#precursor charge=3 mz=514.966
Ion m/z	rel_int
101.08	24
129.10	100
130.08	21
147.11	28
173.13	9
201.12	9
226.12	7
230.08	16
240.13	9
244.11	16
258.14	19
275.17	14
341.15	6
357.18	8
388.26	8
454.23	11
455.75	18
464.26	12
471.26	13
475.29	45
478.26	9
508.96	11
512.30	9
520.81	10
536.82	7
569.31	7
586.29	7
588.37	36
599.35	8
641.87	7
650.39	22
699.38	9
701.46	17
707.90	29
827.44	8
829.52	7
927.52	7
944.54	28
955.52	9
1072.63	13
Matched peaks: [(147.11, "y1 +K"), (275.17, "y2 +Q"), (388.26, "y3 +L"), (475.29, "y4 +S"), (588.37, "y5 +I"), (701.46, "y6 +L"), (829.52, "y7 +Q"), (944.54, "y8 +D"), (1072.63, "y9 +K"), (536.82, "y9^2+"), (650.39, "y11^2+ +NL"), (707.90, "y12^2+ +N(deam)"), (471.26, "b4"), (599.35, "b5 +K"), (955.52, "b8 +DQL"), (478.26, "b8^2+"), (129.10, "y1-H2O"), (258.14, "y2-NH3"), (927.52, "y8-NH3"), (464.26, "y8-NH3^2+"), (641.87, "y11-NH3^2+"), (699.38, "y12-NH3^2+"), (226.12, "b2-H2O"), (341.15, "b3-NH3"), (454.23, "b4-NH3"), (569.31, "b10-H2O^2+"), (508.96, "precursor-H2O^3+"), (173.13, "int. IS-CO"), (201.12, "int. IS"), (230.08, "int. N(deam)N"), (357.18, "int. DQL")]
Possible peptides:
1. KN(deam)NLKDQLISLQK (0.90)
2. KNN(deam)LKDQLISLQK (0.05)
Elemental formula: C67H119N19O22 | Theoretical neutral mass: 1541.8777 Da | Share of listed intensity explained: 81% | Bond coverage: 11 of 12

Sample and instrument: In terms of species, the sample is from Lacticaseibacillus casei BL23. Sample conditions: strain: BL23; genome: NC_010999; material: membrane vesicles from culture supernatant; medium: MRS; time: 24 h growth; extract: vesicles by ultracentrifugation only; fraction: intense gel band 1. Protease for the digest: trypsin. Data acquired on Orbitrap Exploris 480.